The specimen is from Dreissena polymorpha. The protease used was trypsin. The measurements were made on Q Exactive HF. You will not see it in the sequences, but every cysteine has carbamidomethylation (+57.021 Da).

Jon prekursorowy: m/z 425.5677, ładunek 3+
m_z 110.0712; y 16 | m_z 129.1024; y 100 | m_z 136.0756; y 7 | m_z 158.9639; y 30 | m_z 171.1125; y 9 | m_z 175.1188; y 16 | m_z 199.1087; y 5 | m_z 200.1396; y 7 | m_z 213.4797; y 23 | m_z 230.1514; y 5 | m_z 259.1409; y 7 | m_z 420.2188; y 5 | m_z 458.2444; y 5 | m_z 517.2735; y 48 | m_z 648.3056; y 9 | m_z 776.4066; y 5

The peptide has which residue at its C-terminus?
R, that is, arginine.

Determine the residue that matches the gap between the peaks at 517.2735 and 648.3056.
The gap comes to 131.0321. The residue that fits is methionine (M), residue mass 131.0405.

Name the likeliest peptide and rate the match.
AKTPTKMPTGSR
Confidence in the match: confident
Also possible: none close

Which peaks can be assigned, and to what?
175.1188 is y_1, 200.1396 is b_2, 259.1409 is y_5^2, 420.2188 is y_4, 458.2444 is int. PTKM, 517.2735 is y_5, 648.3056 is y_6, 776.4066 is y_7

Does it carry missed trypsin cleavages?
2 missed, following K2 and K6.

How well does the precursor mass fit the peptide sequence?
The error is 0.0 ppm relative to the theoretical m/z of 425.5677.

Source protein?
Delta(14)-sterol reductase (DPMN_089177, A0A9D4QYK9), residues 32 to 43.

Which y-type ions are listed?
y1, y4, y5, y6 and y7.